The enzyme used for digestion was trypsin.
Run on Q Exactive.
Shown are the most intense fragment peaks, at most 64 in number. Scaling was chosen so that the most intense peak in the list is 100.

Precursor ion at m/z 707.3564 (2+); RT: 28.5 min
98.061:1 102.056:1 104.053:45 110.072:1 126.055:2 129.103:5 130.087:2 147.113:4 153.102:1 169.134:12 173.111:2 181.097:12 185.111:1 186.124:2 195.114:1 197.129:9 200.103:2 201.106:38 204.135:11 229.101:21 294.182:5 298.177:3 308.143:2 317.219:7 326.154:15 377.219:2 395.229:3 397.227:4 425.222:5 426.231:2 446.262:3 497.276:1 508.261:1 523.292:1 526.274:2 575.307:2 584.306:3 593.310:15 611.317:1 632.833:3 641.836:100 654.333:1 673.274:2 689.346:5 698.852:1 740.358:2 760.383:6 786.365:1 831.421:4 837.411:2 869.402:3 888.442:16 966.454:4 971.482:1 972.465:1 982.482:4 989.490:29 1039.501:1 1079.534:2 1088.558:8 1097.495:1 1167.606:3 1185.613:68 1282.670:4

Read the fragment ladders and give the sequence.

The precursor at m/z 707.3564 with charge 2+ has a neutral mass of 1412.698 Da.

Series: y; read from: C-terminus; start: water plus a proton (19.018):
y1 147.113: +128.095 = K
y2 204.135: +57.022 = G
y3 317.219: +113.084 = L/I
y4 446.262: +129.043 = E
y5 575.307: +129.045 = E
y6 689.346: +114.039 = N
y7 760.383: +71.037 = A
y8 831.421: +71.038 = A
y9 888.442: +57.021 = G
y10 989.490: +101.048 = T
y11 1088.558: +99.068 = V
y12 1185.613: +97.055 = P
y13 1282.670: +97.057 = P
Mass difference, last y ion to MH+: 131.04 = M

The b-ion series, read from the N-terminus, with a start of 1.007 (one proton):
b2 229.101: +228.094 = a gap, perhaps D + L/I, or E + V, or M + P, or N + N
b3 326.154: +97.053 = P
b4 425.222: +99.068 = V
b5 526.274: +101.052 = T
b? 654.333: +128.059 = a gap, perhaps Q, or A + G
b? 1097.495: +443.162 = a gap of unknown composition
From the end of the b ladder to the whole peptide (MH+, less water): 298.20 = a gap of unknown composition

matched_peptide = MPPVTGAANEELGK; calculated_mass = 1412.697 Da. Note that the steps do not separate L from I.

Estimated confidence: very strong, 99%
Peak annotations:
m/z 147.113: y1
m/z 204.135: y2
m/z 317.219: y3
m/z 446.262: y4
m/z 575.307: y5
m/z 689.346: y6
m/z 760.383: y7
m/z 831.421: y8
m/z 888.442: y9
m/z 989.490: y10
m/z 1088.558: y11
m/z 1185.613: y12
m/z 593.310: y12++
m/z 1282.670: y13
m/z 641.836: y13++
m/z 229.101: b2
m/z 326.154: b3
m/z 425.222: b4
m/z 526.274: b5
m/z 654.333: b7
m/z 1097.495: b11
m/z 129.103: y1-H2O
m/z 130.087: y1-NH3
m/z 186.124: y2-H2O
m/z 971.482: y10-H2O
m/z 972.465: y10-NH3
m/z 1167.606: y12-H2O
m/z 584.306: y12-H2O++
m/z 632.833: y13-H2O++
m/z 308.143: b3-H2O
m/z 508.261: b5-H2O
m/z 201.106: a2
m/z 397.227: a4
m/z 169.134: internal PV-CO
m/z 195.114: internal PP
m/z 197.129: internal PV
m/z 200.103: internal GAA
m/z 294.182: internal PPV
m/z 298.177: internal PVT
m/z 395.229: internal PPVT
m/z 426.231: internal PVTGA
m/z 497.276: internal PVTGAA
m/z 523.292: internal PPVTGA
m/z 102.056: immonium E
m/z 104.053: immonium M